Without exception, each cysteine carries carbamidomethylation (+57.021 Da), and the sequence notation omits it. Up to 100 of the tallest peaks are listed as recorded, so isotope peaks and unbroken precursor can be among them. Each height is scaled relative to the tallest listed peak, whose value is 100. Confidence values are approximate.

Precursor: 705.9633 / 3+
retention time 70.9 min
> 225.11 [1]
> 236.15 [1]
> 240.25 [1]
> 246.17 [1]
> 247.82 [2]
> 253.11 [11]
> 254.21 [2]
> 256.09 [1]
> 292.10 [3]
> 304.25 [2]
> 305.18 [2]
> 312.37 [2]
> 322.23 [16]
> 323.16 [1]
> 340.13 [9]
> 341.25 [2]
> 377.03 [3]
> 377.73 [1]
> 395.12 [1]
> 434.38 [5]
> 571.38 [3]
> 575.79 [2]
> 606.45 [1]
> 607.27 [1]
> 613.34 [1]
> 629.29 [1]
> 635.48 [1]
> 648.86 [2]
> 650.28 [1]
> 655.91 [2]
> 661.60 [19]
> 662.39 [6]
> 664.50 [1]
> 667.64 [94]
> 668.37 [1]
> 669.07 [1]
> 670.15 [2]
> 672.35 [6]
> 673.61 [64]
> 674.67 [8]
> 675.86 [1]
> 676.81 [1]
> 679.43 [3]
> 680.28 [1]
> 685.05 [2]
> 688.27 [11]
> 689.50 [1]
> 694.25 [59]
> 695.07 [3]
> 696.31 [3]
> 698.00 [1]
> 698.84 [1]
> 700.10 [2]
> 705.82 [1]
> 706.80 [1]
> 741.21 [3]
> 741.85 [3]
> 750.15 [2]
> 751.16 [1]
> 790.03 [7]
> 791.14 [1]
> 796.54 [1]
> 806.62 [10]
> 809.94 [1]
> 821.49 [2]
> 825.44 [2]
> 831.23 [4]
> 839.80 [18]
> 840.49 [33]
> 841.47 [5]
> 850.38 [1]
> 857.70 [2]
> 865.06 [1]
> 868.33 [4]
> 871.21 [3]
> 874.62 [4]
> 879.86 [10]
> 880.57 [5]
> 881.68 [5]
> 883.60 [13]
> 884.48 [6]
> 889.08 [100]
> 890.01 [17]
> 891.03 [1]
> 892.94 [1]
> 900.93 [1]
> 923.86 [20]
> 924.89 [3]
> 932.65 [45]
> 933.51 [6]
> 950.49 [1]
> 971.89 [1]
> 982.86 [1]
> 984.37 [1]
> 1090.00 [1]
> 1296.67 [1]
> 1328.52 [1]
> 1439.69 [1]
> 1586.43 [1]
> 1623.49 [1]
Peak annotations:
377.03	y5++
434.38	y6++ +D
790.03	y12++
840.49	y13++ +T
889.08	y14++ +P
932.65	y15++ +S
667.64	y16+++ +H
253.11	b2 +DH
340.13	b3 +S
839.80	y14-H3PO4++
879.86	y14-H2O++
883.60	y15-H3PO4++
322.23	b3-H2O
694.25	a7
923.86	y15-NH3++ or y15-H2O++
673.61	precursor-H3PO4+++
Proposed peptides:
  DHSPTPSVFNS(ph)DEERYR | 85%
  DHSPTPS(ph)VFNSDEERYR | 10%
The peaks do not settle the modification site.
Theoretical neutral mass: 2114.8695 Da
Precursor mass error: -0.7 ppm
Bonds covered: 7 of 16
From protein: Pre-mRNA 3'-end-processing factor FIP1 (Fip1l1, Q9D824)
Taxon: Mus musculus
Order not fixed by the main ion series: P6-S11, E13-R17

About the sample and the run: The sample was sourced from Mus musculus. HA-tagged mu-opioid receptor (HA-MOP) knock-in mice were used to immunoisolate the receptor from brain, to map agonist-induced phosphorylation and to look for peptides of proposed C-terminal splice variants. Mice received saline, morphine, fentanyl or etonitazene, and the HA-MOP gel band of each brain immunoprecipitate was analysed by repeated nanoLC-MS/MS injections. The protein sample was treated with trypsin for digestion. Precursors were fragmented using CID; instrument: LTQ Orbitrap Velos. Expect fragment mass errors of up to 0.5 m/z.